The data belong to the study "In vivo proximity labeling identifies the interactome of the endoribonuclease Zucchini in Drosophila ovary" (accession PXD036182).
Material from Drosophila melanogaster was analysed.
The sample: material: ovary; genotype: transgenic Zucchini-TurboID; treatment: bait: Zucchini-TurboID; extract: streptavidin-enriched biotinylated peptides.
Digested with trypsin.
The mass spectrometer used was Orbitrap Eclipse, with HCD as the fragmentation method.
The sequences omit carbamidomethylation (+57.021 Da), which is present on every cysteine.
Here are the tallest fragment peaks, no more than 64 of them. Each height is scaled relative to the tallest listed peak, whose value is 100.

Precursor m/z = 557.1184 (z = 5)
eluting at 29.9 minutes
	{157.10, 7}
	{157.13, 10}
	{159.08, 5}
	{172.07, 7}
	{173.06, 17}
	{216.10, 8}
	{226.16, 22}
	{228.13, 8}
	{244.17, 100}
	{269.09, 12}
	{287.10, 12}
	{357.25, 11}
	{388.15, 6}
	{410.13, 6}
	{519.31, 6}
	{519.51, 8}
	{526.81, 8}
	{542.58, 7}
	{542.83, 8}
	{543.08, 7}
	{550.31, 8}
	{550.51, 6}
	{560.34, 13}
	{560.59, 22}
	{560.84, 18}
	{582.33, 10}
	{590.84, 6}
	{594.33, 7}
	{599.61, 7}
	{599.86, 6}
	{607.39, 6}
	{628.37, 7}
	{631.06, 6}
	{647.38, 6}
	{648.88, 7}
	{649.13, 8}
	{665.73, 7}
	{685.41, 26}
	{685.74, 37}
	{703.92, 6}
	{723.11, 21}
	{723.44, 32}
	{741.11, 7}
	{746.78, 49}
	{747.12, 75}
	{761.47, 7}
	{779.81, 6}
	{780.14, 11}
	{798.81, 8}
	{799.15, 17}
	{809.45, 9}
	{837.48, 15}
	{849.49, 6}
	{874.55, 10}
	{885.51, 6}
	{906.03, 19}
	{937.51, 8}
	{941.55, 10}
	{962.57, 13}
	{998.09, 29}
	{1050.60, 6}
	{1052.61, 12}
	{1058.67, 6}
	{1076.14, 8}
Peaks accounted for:
| m/z | ion |
|---|---|
| 244.17 | y2 |
| 357.25 | y3 |
| 607.39 | y5 |
| 837.48 | y7 |
| 1052.61 | y9 |
| 526.81 | y9++ |
| 590.84 | y10++ |
| 647.38 | y11++ |
| 703.92 | y12++ |
| 631.06 | y16+++ |
| 685.41 | y17+++ |
| 723.11 | y18+++ |
| 746.78 | y19+++ |
| 779.81 | y20+++ |
| 798.81 | y21+++ |
| 173.06 | b2 |
| 287.10 | b3 |
| 388.15 | b4 |
| 226.16 | y2-H2O |
| 582.33 | y10-NH3++ |
| 269.09 | b3-H2O |
| 228.13 | int(GVA) |
| 685.74 | y17+++ 13C |
| 723.44 | y18+++ 13C |
| 747.12 | y19+++ 13C |
| 780.14 | y20+++ 13C |
| 799.15 | y21+++ 13C |
Proposed peptides:
  DGNTGVALYTRKVLIQSKTEHLLPK | 99%
Modified residues: none
Formula: C124H209N35O37
Precursor mass error: +0.3 ppm
Intensity explained: 62%
Cleavages seen: 16 of 24
From protein: Heat shock protein 75 kDa, mitochondrial (Trap1, A1Z6L9)
Position in protein: 346-370
Taxon: Drosophila melanogaster
Observed mass: 2780.556 Da